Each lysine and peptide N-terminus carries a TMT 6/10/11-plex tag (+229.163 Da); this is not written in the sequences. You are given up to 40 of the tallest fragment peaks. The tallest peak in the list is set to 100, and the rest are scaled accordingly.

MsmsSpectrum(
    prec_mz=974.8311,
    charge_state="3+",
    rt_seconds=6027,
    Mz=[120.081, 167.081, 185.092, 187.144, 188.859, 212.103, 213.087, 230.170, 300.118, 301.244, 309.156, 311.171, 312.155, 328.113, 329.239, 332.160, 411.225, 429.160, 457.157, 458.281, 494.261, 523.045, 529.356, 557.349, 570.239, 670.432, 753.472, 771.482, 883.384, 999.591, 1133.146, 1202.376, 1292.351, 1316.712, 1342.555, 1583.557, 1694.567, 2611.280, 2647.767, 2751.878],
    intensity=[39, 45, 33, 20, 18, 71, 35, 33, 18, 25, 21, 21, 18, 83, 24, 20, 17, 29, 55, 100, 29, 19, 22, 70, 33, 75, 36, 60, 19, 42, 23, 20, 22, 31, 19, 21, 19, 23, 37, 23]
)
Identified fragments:
ion	m/z
immonium F	120.081
intact tag	230.170
internal-DPS	300.118
a1	301.244
internal-PNV	311.171
internal-VPD	312.155
internal-PDD	328.113
b1	329.239
internal-PSF	332.160
internal-PDDE	457.157
b2	458.281
a3	529.356
b3	557.349
internal-PDDEI	570.239
b4	670.432
b5-H2O	753.472
b5	771.482
b7	999.591
b10	1316.712
b22-NH3	2611.280
Possible sequences: {"VEVITLDTTDPSFLTPNVPDDEIY": "90%"}
Mods: only the fixed ones
Theoretical neutral mass: 2921.4637 Da
Cleavages seen: 7 of 23
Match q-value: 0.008
Protein: ATP-dependent Clp protease proteolytic subunit (KIW84_024125, A0A9D4YKP0)
Protein positions: 274-297
Organism: Pisum sativum
Observed mass: 2921.471 Da

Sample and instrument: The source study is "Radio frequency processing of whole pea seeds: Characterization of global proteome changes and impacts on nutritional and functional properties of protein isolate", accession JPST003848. Organism of origin: Lathyrus oleraceus subsp. oleraceus. Proteins were digested with trypsin. Instrument: Q Exactive (fragmentation by HCD).